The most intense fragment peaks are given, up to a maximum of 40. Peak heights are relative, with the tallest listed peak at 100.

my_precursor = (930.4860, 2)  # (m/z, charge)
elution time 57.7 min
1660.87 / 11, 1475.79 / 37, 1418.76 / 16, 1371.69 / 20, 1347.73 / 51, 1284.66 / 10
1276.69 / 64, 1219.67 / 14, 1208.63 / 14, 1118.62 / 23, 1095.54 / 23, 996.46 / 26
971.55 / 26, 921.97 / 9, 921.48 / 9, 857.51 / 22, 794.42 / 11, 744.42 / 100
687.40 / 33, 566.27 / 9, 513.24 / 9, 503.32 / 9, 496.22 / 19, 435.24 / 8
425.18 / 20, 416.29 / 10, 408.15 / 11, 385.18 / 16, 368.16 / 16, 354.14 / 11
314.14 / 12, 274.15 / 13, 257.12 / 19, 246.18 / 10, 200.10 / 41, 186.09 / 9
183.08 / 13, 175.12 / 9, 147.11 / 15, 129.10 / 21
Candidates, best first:
1. AQGQGAAGTFNIGPSSGIVK (prob. 99%)
Modified residues: none | Formula: C80H130N24O27 | Calculated monoisotopic mass: 1858.9537 Da | Error: +2.0 ppm | Intensity explained: 81% | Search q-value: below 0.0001 | Observed mass: 1858.957 Da | Order taken from the database: A1-Q2, P14-S15, G17-I18
Fragment assignments:
* 147.11 = y1+
* 246.18 = y2+
* 416.29 = y4+
* 503.32 = y5+
* 687.40 = y7+
* 744.42 = y8+
* 857.51 = y9+
* 971.55 = y10+
* 1118.62 = y11+
* 1219.67 = y12+
* 1276.69 = y13+
* 1347.73 = y14+
* 1418.76 = y15+
* 1475.79 = y16+
* 1660.87 = y18+
* 200.10 = b2+
* 257.12 = b3+
* 385.18 = b4+
* 513.24 = b6+
* 129.10 = y1-H2O+
* 183.08 = b2-NH3+
* 368.16 = b4-NH3+
* 425.18 = b5-NH3+
* 496.22 = b6-NH3+
* 566.27 = b7-H2O+
* 921.48 = precursor-H2O++
* 921.97 = precursor-NH3++
* 186.09 = internal QG
* 314.14 = internal QGQ
Another precursor seems to contribute: GEFGVYLVSDGSSKPYR, charge 2, m/z 930.96; its peaks: y1+ 175.12, y3+ 435.24, y7+ 794.42, y10+ 1095.54, y11+ 1208.63, y12+ 1371.69

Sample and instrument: The origin of the sample is Nasonia vitripennis. Enzymatic digestion was performed using trypsin. Instrument of acquisition: Q Exactive HF.